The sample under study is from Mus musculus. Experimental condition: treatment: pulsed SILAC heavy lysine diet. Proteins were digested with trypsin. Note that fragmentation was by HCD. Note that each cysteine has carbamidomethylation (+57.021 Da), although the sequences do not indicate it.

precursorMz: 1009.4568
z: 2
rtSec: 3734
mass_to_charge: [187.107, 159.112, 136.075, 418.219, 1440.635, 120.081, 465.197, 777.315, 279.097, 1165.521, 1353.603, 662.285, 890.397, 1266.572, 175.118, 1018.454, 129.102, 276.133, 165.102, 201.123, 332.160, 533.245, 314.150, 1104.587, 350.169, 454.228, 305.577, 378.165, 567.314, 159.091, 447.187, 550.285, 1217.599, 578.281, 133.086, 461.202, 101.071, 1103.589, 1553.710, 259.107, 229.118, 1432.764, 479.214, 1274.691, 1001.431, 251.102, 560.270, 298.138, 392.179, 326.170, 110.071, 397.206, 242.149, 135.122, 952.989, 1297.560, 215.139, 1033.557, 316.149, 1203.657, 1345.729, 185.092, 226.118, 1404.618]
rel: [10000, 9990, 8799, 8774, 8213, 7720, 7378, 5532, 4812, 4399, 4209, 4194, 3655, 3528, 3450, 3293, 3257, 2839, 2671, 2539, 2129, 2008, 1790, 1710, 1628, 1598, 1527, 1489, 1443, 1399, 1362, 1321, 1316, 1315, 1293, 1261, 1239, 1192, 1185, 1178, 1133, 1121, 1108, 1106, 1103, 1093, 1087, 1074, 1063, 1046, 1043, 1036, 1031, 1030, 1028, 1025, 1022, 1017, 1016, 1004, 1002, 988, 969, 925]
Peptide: SVYDISSTFQIDEDGWR - 0.99
Chemical formula: C89H128N22O32 | Explained intensity: 78% | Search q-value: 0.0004 | Protein: Laminin subunit gamma-1 (Lamc1, P02468) | Protein's organism: Mus musculus | Cleavage: one end was not made by the enzyme
Matched peaks:
m/z 101.071: immonium Q
m/z 120.081: immonium F
m/z 136.075: immonium Y
m/z 159.091: immonium W
m/z 159.112: a2
m/z 175.118: y1
m/z 187.107: b2
m/z 201.123: internal-IS
m/z 229.118: internal-DI
m/z 242.149: internal-QI
m/z 251.102: internal-YD-CO
m/z 276.133: internal-FQ
m/z 279.097: internal-YD
m/z 298.138: internal-DIS-H2O
m/z 316.149: internal-DIS
m/z 332.160: b3-H2O
m/z 350.169: b3
m/z 378.165: internal-VYD
m/z 392.179: internal-YDI
m/z 418.219: y3
m/z 447.187: b4-H2O
m/z 465.197: b4
m/z 479.214: internal-YDIS
m/z 533.245: y4
m/z 550.285: a5
m/z 560.270: b5-H2O
m/z 578.281: b5
m/z 662.285: y5
m/z 777.315: y6
m/z 890.397: y7
m/z 1001.431: y8-NH3
m/z 1018.454: y8
m/z 1165.521: y9
m/z 1266.572: y10
m/z 1353.603: y11
m/z 1440.635: y12
m/z 1553.710: y13